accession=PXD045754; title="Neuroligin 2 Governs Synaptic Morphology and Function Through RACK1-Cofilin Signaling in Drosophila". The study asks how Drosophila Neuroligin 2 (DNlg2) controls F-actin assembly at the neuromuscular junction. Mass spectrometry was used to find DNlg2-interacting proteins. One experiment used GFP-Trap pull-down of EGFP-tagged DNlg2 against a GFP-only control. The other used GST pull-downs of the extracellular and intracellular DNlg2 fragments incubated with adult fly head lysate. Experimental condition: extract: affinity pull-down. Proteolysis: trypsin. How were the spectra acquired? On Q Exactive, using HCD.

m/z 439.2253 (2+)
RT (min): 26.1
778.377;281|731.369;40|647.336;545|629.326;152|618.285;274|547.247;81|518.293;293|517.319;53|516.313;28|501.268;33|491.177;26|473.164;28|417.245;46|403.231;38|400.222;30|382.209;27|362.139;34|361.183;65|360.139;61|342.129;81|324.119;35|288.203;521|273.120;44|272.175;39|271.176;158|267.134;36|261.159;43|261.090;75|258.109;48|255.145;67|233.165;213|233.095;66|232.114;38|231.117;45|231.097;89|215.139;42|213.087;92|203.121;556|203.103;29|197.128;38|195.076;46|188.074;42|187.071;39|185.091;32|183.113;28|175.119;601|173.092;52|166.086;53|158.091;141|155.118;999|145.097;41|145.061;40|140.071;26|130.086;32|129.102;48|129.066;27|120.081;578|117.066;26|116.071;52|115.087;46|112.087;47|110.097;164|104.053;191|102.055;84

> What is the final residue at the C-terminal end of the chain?
That is arginine (R).

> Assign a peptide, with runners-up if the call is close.
* VMETEIR [high, 99%]

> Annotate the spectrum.
* 175.12 = y1
* 288.20 = y2
* 417.25 = y3
* 518.29 = y4
* 647.34 = y5
* 778.38 = y6
* 231.12 = b2
* 158.09 = y1-NH3
* 271.18 = y2-NH3
* 400.22 = y3-NH3
* 501.27 = y4-NH3
* 629.33 = y5-H2O
* 203.12 = a2
* 203.10 = int(ET-CO)
* 213.09 = int(ET-H2O)
* 231.10 = int(ET)
* 233.10 = int(ME-CO)
* 261.09 = int(ME)
* 342.13 = int(ETE-H2O)
* 360.14 = int(ETE)
* 362.14 = int(MET)
* 491.18 = int(METE)
* 102.06 = Imm-E
* 104.05 = Imm-M
* 112.09 = Imm-R-NH3